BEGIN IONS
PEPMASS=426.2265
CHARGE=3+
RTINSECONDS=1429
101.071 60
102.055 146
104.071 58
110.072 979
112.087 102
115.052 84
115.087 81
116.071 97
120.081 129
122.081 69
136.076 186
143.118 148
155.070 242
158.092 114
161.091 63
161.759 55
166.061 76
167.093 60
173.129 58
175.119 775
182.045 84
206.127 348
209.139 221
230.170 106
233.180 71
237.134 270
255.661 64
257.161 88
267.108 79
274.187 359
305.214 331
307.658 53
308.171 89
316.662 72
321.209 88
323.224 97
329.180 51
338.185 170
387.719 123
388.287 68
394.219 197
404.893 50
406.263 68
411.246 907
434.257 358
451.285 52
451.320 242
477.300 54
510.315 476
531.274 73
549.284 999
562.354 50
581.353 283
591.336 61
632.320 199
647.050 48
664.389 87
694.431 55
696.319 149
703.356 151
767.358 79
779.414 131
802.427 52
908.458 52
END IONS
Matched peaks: 175.119 y1, 274.187 y2, 411.246 y3, 206.127 y3^2, 510.315 y4, 255.661 y4^2, 581.353 y5, 434.257 b1, 549.284 b2, 696.319 b3, 767.358 b4, 158.092 y1-NH3, 257.161 y2-NH3, 394.219 y3-NH3, 664.389 y6-CH4SO, 779.414 y7-CH4SO, 531.274 b2-H2O, 632.320 b3-CH4SO, 703.356 b4-CH4SO, 802.427 b5-CH4SO, 406.263 a1, 404.893 precursor-CH4SO^3, 209.139 internal VH-CO, 237.134 internal VH, 308.171 internal AVH, 102.055 E immonium, 110.072 H immonium, 112.087 R-NH3 immonium, 305.214 cleaved tag
Suggested sequence: (+304.21)-EDM(+15.99)AVHVR (firm)
Molecular formula: C47[13C]7H90N14[15N]2O17S | Monoisotopic mass: 1275.6566 Da | Matched intensity: 72% | Backbone bonds with an ion: 7 of 7 | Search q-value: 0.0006 | Protein: E3 ubiquitin-protein ligase HUWE1 (HUWE1, Q7Z6Z7) | Protein positions: 4015-4022 | Protein's organism: Homo sapiens

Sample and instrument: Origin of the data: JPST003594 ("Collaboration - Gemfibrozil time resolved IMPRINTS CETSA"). Origin (species): Homo sapiens. Time-resolved IMPRINTS-CETSA (thermal shift proteomics) study of PC3 prostate cancer cells treated with 1 mM gemfibrozil, to find proteins whose thermal stability changes over time after treatment. DMSO control and four treatment times (30 min, 2 h, 6 h, 12 h) in three biological replicates were TMT16-multiplexed per heating temperature and fractionated before LC-MS. Recorded for this sample: strain: PC3; fraction: 18. Protein digestion was performed with trypsin. Recorded with HCD fragmentation (instrument: Q Exactive).